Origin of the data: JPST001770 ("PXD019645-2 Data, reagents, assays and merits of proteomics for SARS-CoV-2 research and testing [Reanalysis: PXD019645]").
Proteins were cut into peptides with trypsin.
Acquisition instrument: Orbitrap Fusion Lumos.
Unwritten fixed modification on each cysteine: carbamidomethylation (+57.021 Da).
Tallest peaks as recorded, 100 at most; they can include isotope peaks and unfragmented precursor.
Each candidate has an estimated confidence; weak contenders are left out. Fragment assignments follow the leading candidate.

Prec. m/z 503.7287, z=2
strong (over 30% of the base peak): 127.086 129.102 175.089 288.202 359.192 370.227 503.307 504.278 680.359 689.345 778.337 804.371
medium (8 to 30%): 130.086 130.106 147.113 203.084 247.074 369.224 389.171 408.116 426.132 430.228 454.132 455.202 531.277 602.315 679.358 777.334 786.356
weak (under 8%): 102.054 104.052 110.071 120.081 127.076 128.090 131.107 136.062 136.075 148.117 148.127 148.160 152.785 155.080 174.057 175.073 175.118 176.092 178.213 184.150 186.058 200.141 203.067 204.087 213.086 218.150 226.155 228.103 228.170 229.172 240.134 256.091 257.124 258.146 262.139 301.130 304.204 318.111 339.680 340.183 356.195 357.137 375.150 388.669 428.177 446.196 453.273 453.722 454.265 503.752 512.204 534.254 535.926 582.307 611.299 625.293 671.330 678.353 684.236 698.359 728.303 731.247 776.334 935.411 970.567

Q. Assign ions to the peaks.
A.
147.113,y1 +K
262.139,y2 +D
359.192,y3 +P
430.228,y4 +A
531.277,y5 +T
602.315,y6 +A
689.345,y7 +S
804.371,y8 +D
935.411,y9 +M
203.084,b2 +AM
318.111,b3 +D
129.102,y1-H2O
130.086,y1-NH3
671.330,y7-H2O
786.356,y8-H2O
175.089,a2
375.150,internal-DSAT
104.052,Imm-M
130.106,y1-H2O isotope
131.107,y1-H2O 2nd isotope
148.117,y1 isotope
176.092,a2 isotope
204.087,b2 isotope

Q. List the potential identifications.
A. AMDSATAPDK
Estimated confidence: 99%
Could also be: none

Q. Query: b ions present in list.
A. b2 and b3.

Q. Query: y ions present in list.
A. y1, y2, y3, y4, y5, y6, y7, y8 and y9.

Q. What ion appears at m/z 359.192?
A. It is y3 at m/z 359.192: the last 3 residues (PDK), charge 1+.